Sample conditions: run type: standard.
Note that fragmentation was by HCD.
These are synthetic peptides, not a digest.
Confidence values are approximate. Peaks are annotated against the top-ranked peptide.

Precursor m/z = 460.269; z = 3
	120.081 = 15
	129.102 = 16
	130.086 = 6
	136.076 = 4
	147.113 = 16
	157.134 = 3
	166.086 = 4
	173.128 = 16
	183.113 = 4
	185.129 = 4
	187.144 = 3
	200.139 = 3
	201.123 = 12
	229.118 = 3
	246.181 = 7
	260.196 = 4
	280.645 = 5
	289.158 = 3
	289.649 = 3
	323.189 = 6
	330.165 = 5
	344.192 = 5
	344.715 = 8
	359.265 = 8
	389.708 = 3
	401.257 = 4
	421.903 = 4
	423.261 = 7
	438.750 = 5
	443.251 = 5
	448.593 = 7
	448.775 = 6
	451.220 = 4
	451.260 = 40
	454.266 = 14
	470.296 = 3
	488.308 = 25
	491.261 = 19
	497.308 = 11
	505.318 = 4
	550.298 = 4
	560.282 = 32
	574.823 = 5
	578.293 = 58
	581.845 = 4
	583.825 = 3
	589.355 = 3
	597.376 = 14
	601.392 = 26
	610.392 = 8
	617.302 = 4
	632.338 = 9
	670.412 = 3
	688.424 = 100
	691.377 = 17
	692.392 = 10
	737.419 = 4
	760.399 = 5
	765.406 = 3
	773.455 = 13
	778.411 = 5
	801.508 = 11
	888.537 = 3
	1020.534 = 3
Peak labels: [(147.113, "y1 +K"), (246.181, "y2 +V"), (359.265, "y3 +I"), (488.308, "y4 +E"), (601.392, "y5 +L"), (688.424, "y6 +S"), (344.715, "y6²⁺"), (801.508, "y7 +L"), (401.257, "y7²⁺"), (888.537, "y8 +S"), (200.139, "b2 +KA"), (344.192, "b4 +SG"), (491.261, "b5 +F"), (578.293, "b6 +S"), (289.649, "b6²⁺"), (691.377, "b7 +L"), (778.411, "b8 +S"), (389.708, "b8²⁺"), (1020.534, "b10 +LE"), (129.102, "y1-H2O"), (130.086, "y1-NH3"), (470.296, "y4-H2O"), (670.412, "y6-H2O"), (183.113, "b2-NH3"), (560.282, "b6-H2O"), (280.645, "b6-H2O²⁺"), (760.399, "b8-H2O"), (550.298, "a6"), (454.266, "parent-H2O³⁺"), (173.128, "int. SL-CO"), (201.123, "int. SL"), (330.165, "int. SLE"), (443.251, "int. LSLE"), (120.081, "imm. F")]
Ranking: {"KASGFSLSLEIVK": "99%"}
Modifications: none | Chemical formula: C63H107N15O19 | Matched intensity: 70% | Backbone bonds with an ion: 10 of 12 | Measured neutral mass: 1377.785 Da | Residues whose order the peaks leave open: K1-A2, S3-G4